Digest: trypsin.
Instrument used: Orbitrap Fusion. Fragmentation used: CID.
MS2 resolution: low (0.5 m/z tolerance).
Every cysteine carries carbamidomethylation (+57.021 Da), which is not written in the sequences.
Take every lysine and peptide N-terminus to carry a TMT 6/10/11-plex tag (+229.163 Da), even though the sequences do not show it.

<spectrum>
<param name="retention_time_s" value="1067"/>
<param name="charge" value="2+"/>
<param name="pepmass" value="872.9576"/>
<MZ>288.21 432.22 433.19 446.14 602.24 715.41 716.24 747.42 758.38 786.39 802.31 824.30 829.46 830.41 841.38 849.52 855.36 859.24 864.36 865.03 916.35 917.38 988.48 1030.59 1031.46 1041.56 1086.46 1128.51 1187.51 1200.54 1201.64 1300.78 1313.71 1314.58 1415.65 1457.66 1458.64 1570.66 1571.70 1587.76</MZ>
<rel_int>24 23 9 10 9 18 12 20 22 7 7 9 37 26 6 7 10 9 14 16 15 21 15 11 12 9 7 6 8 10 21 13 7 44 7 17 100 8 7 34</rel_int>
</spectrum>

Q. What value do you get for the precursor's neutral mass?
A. 1743.901 Da, the result of (m/z minus 1.00728) times 2.

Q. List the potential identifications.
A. SDLGLNPNSAGSDIR - 99%

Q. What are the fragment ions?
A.
288.21,y2
432.22,b2
433.19,b2 isotope
602.24,b4
715.41,b5
802.31,y8-NH3
829.46,b6
916.35,y9
1030.59,y10
1200.54,y12
1313.71,y13
1457.66,b13
1570.66,b14
1571.70,b14 isotope

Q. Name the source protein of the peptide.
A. Ribosome-recycling factor (frr, P0A807), residues 85 to 99.

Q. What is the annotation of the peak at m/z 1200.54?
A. It is y12 at m/z 1200.54: the last 12 residues (GLNPNSAGSDIR), charge 1+.

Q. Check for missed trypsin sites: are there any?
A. No missed sites.